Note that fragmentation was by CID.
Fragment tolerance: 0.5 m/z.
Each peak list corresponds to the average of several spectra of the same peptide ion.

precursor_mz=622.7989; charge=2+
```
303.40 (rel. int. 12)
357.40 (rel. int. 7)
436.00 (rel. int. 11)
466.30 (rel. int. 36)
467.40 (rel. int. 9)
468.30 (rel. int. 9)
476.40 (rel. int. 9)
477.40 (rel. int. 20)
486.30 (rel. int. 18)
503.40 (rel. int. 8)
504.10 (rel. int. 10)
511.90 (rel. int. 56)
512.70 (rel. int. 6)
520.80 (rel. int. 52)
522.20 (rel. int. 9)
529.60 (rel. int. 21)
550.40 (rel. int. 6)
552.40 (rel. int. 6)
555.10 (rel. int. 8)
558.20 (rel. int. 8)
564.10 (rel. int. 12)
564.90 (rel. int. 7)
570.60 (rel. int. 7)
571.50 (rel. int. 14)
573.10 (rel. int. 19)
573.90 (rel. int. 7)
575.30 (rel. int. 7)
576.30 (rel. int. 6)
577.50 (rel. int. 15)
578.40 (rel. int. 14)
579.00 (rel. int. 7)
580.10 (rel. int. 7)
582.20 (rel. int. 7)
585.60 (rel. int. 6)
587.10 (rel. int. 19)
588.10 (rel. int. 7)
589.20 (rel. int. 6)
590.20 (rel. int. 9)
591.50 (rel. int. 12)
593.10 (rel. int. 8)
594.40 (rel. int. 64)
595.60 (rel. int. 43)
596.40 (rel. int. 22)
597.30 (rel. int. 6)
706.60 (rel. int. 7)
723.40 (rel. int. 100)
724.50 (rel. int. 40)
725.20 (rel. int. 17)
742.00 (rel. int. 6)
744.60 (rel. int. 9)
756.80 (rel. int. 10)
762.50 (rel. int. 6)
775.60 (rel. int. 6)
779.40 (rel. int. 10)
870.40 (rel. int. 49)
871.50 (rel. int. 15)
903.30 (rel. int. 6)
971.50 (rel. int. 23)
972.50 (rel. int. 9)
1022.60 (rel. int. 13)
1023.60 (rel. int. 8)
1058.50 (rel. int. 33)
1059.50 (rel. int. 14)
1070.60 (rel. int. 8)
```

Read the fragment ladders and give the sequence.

For the precursor at m/z 622.7989 in charge state 2+, the neutral mass is 1243.583 Da.

y-ion ladder, read starting at the C-terminus, from H2O plus a proton (19.018):
y 466.30: +447.28 = an open gap
y 594.40: +128.10 = K/Q
y 723.40: +129.00 = E
y 870.40: +147.00 = F
y 971.50: +101.10 = T
y 1058.50: +87.00 = S
Mass difference, last y ion to MH+: 186.09 = a mass that would fit W, or A + D, or E + G, or S + V

Start at 1.007 (a proton) and follow the b series from the N-terminus:
b 522.20: +521.19 = an open gap
b 779.40: +257.20 = a mass that would fit A + W, or E + K/Q, or R + T
b 1070.60: +291.20 = a mass that would fit K/Q + Y
Step from the last b ion to MH+ less water: 155.98 = R

Reading, N- to C-terminus: <gap 186.09>STFE(K/Q)<gap 291.20>R (unresolved stretches are given as masses).

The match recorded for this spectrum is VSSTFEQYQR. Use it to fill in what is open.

186.09 = VS (calculated 186.100)
291.20 = YQ (calculated 291.122)
Whole peptide: calculated 1243.583 Da, measured 1243.583.

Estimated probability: 99%
Fragment assignments:
ion	m/z
y5	723.40
y4	594.40
y8-H2O 2+	520.80
y6	870.40
y5 iso1	724.50
y3	466.30
y8	1058.50
y7	971.50
y7 2+	486.30
y6 iso1	871.50
y8 iso1	1059.50
y6 2+	436.00
b7	779.40
b5	522.20
y7 iso1	972.50
y3 iso1	467.40
b9	1070.60
b7-NH3	762.50